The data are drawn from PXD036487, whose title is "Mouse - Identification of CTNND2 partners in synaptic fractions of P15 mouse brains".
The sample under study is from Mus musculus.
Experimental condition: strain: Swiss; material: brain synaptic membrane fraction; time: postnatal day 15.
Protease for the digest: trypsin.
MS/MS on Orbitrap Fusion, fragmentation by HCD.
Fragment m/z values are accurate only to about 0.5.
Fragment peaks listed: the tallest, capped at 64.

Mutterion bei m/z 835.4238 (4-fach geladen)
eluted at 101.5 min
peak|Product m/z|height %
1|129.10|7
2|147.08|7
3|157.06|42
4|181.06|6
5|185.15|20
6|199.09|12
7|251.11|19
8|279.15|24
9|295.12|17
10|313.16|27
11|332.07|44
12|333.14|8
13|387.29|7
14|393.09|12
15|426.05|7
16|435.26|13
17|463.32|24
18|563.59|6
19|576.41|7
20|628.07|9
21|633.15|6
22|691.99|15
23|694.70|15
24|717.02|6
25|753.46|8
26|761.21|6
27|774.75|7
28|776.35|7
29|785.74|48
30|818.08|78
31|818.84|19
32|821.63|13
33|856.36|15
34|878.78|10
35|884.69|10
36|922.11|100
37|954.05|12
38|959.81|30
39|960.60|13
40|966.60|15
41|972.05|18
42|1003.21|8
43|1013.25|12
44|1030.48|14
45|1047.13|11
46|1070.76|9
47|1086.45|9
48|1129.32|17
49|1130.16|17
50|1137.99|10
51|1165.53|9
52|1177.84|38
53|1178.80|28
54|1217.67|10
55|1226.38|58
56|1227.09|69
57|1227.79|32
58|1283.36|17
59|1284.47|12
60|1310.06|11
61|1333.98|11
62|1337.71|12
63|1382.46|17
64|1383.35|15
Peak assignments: y(1)-H2O = 129.10 | y(1) = 147.08 | a(2) = 157.06 | b(2) = 185.15 | b(3) = 332.07 | y(3) = 393.09 | a(4) = 435.26 | b(4) = 463.32 | b(5) = 576.41 | y(19)^3 = 785.74 | y(20)^3 = 818.08 | y(14)^2 = 878.78 | y(23)^3 = 922.11 | y(24)^3 = 959.81 | y(25)^3 = 1003.21 | y(16)^2 = 1030.48 | y(18)^2 = 1129.32 | y(19)^2 = 1177.84 | y(20)^2 = 1226.38 | y(21)^2 = 1283.36 | y(22)^2 = 1333.98 | y(23)^2 = 1382.46
Leading candidate: AIFMIPTNPPPTFRKPELWSDNFMDFVK - confident, 99%
Elemental formula: C158H232N36O40S2; Calculated mass: 3337.6668 Da; Protein: Serine/threonine-protein kinase 4 (Stk4, Q9JI11); Taxon: Mus musculus; Observed mass: 3337.666 Da; Stretches of unproven order: A1-I2, P11-T12, F13-R14, K15-D25, F26-V27